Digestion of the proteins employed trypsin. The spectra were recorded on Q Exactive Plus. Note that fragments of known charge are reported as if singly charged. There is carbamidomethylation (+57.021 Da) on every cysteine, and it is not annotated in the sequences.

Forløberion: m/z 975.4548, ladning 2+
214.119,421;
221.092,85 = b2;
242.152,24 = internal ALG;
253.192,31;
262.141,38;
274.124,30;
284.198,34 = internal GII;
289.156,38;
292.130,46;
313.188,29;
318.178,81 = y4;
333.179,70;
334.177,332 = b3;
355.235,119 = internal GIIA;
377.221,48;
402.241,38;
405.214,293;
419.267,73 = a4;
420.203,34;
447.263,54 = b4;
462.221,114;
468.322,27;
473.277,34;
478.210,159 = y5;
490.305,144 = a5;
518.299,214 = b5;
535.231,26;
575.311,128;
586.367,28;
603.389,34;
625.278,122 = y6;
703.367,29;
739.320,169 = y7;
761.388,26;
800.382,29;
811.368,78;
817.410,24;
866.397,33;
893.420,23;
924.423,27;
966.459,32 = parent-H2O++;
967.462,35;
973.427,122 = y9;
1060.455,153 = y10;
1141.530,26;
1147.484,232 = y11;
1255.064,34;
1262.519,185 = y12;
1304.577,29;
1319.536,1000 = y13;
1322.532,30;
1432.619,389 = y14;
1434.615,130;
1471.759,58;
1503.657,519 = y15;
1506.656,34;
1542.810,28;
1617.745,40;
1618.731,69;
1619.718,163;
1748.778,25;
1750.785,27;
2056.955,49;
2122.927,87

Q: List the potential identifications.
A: YGIIALGDSSYANFCGGGK (almost certain)

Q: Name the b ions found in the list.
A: b2, b3, b4 and b5.